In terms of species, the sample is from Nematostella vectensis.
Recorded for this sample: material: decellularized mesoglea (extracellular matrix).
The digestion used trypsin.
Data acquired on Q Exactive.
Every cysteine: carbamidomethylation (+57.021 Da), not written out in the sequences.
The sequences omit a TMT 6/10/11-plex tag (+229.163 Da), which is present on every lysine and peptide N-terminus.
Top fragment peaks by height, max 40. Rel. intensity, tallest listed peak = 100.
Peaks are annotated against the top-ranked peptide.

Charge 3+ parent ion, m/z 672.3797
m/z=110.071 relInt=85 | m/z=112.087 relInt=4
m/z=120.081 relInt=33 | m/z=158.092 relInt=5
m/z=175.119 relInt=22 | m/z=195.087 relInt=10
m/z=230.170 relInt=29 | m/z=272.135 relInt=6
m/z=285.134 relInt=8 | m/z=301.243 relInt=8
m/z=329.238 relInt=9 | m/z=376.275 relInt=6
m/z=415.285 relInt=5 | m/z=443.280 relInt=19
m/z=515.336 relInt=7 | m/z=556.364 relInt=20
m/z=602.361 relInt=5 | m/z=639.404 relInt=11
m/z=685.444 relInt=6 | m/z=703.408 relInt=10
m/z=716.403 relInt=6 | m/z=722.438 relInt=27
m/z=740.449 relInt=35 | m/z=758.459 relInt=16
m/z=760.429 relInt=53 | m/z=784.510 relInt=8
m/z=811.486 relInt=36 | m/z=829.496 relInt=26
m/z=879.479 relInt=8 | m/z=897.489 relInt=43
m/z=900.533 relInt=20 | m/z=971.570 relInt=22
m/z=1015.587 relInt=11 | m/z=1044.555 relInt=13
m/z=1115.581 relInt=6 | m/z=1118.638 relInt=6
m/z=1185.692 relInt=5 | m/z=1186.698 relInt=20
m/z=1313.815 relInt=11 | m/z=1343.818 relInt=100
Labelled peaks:
  175.119 y1 +R
  602.361 y5
  703.408 y6 +T
  760.429 y7 +G
  897.489 y8 +H
  1044.555 y9 +F
  443.280 b3 +GGV
  556.364 b4 +L
  758.459 b6 +TT
  829.496 b7 +A
  900.533 b8 +A
  971.570 b9 +A
  1118.638 b10 +F
  158.092 y1-NH3
  272.135 y2-NH3
  879.479 y8-H2O
  639.404 b5-H2O
  740.449 b6-H2O
  811.486 b7-H2O
  415.285 a3
  195.087 HG internal
  285.134 FH internal
  110.071 imm. H
  112.087 imm. R-NH3
  120.081 imm. F
  230.170 tag ion
Assignment: GGVLTTAAAFHGTSLINR
Reliability: 99%
Formula: C86[13C]4H148N25[15N]O26
Precursor error: +0.5 ppm
Matched intensity: 71%
Backbone bonds with an ion: 11 of 17
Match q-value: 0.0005
Source protein: Saccharopine dehydrogenase NADP binding domain-containing protein (NEMVEDRAFT_v1g179729, A7RMC7)
Observed mass: 2014.117 Da
Order taken from the database: G1-V3, S14-N17